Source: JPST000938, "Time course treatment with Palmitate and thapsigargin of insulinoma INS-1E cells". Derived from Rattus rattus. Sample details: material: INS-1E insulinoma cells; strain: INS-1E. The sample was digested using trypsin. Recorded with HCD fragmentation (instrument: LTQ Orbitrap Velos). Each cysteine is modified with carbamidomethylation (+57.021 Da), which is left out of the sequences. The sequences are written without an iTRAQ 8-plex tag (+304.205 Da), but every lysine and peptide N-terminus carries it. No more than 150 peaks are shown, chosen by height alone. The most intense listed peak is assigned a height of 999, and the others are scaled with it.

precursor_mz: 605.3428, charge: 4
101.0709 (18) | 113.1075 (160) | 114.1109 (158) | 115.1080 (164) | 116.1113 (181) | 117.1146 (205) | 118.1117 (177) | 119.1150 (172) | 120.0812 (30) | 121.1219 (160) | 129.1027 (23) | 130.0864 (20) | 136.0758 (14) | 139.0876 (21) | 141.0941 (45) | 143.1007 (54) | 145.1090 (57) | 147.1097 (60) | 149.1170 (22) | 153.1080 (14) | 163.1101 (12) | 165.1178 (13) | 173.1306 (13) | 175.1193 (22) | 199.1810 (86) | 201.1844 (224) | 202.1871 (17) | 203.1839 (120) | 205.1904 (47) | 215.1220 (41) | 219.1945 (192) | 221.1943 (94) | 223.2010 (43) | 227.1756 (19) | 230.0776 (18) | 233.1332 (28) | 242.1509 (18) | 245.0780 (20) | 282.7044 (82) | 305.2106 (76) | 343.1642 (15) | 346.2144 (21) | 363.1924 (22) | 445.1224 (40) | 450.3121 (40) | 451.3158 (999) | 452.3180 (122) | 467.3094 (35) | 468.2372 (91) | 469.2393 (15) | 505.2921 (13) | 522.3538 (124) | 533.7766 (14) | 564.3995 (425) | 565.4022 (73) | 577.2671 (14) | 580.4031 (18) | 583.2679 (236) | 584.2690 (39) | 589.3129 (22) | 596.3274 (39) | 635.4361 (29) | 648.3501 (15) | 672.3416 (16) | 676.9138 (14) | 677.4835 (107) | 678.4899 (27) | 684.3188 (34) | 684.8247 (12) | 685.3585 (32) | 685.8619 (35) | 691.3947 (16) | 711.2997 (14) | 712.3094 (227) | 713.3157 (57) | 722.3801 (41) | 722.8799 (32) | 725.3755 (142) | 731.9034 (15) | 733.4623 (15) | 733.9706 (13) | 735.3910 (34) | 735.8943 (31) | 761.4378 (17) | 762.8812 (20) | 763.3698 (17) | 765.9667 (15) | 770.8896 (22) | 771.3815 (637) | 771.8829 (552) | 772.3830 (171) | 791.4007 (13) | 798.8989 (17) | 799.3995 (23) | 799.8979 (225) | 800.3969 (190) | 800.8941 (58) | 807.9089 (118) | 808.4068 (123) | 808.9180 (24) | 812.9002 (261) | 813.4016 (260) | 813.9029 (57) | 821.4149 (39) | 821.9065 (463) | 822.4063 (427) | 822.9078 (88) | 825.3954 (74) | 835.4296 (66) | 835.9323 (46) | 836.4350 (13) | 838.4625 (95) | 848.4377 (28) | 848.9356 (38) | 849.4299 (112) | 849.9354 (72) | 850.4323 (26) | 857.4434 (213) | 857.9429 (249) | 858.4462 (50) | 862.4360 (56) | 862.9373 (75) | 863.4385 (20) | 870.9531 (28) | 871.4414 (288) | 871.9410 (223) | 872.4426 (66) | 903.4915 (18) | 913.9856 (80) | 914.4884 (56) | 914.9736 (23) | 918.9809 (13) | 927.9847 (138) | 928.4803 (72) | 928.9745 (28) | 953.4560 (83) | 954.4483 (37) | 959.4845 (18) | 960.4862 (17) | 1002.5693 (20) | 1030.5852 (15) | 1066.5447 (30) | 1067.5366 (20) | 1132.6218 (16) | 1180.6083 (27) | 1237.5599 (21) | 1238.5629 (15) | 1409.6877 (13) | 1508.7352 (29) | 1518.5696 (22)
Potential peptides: {"M(diox)DELQLFRGDTVLLK": "90%"}
PTMs: dioxidation on M1; Formula: C93[13C]14H180N26[15N]2O32S; Error: -1.2 ppm; Matched intensity: 66%; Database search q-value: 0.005; From protein: Transitional endoplasmic reticulum ATPase (Vcp, P46462); Neutral mass: 2417.342 Da
Peak annotations: immonium Q 101.0709, reporter ion 113.1075, reporter ion 114.1109, reporter ion 115.1080, reporter ion 116.1113, reporter ion 117.1146, reporter ion 118.1117, reporter ion 119.1150, reporter ion 121.1219, int. LL-CO 199.1810, int. LL 227.1756, int. LQ 242.1509, int. DE 245.0780, y2^2 282.7044, intact tag 305.2106, y1 451.3158, y1 M+1 452.3180, b1 468.2372, b1 M+1 469.2393, y2 564.3995, y2 M+1 565.4022, b2 583.2679, b2 M+1 584.2690, y9^2 676.9138, y3 677.4835, y3 M+1 678.4899, a3 684.3188, b8^2 685.3585, b8^2 M+1 685.8619, b3 712.3094, b3 M+1 713.3157, y10^2 733.4623, y10^2 M+1 733.9706, b10^2 771.3815, b10^2 M+1 771.8829, b10^2 M+2 772.3830, b11-H2O^2 812.9002, b11-H2O^2 M+1 813.4016, b11-H2O^2 M+2 813.9029, b11^2 821.9065, b11^2 M+1 822.4063, b11^2 M+2 822.9078, b4 825.3954, b12-H2O^2 862.4360, b12-NH3^2 862.9373, b12-NH3^2 M+1 863.4385, b12^2 871.4414, b12^2 M+1 871.9410, b12^2 M+2 872.4426, b13-H2O^2 918.9809, b13^2 927.9847, b13^2 M+1 928.4803, b13^2 M+2 928.9745, b5 953.4560, b5 M+1 954.4483, b6 1066.5447, b6 M+1 1067.5366, b9-NH3 1409.6877